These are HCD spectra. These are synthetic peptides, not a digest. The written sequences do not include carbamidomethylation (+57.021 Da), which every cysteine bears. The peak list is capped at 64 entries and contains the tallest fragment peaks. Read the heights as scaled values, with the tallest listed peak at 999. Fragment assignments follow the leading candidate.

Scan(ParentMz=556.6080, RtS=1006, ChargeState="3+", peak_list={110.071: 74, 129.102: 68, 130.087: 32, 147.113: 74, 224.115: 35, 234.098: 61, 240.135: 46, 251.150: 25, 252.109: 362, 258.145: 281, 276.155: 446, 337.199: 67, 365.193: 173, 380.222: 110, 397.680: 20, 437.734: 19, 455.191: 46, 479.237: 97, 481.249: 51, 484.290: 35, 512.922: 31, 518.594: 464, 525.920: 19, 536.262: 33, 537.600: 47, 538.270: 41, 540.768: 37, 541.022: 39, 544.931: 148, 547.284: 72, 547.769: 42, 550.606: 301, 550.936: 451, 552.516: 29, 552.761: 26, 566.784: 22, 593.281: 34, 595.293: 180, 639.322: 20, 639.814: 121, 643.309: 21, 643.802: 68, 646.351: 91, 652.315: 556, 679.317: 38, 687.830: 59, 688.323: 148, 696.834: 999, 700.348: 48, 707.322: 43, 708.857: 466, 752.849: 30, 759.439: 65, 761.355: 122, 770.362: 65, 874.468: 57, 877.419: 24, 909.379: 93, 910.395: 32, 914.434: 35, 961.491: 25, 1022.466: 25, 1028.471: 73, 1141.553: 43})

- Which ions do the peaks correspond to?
  147.113: y1
276.155: y2
547.284: y4
646.351: y5
759.439: y6
380.222: y6++
874.468: y7
437.734: y7++
961.491: y8
481.249: y8++
538.270: y9++
566.784: y10++
595.293: y11++
652.315: y12++
708.857: y13++
518.594: y14+++
537.600: y15+++
252.109: b3
365.193: b4
479.237: b5
536.262: b6
593.281: b7
707.322: b8
397.680: b9++
909.379: b10
455.191: b10++
1022.466: b11
639.322: b13++
696.834: b14++
761.355: b15++
129.102: y1-H2O
130.087: y1-NH3
258.145: y2-H2O
643.309: y12-H2O++
643.802: y12-NH3++
700.348: y13-NH3++
234.098: b3-H2O
552.761: b12-NH3++
687.830: b14-H2O++
688.323: b14-NH3++
752.849: b15-NH3++
224.115: a3
337.199: a4
550.606: prec-H2O+++
550.936: prec-NH3+++
251.150: internal HL
484.290: internal DLVR
110.071: H immonium

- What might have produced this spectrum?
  {"GGHLNGGNSDLVRDEK": "almost certain, 99%"}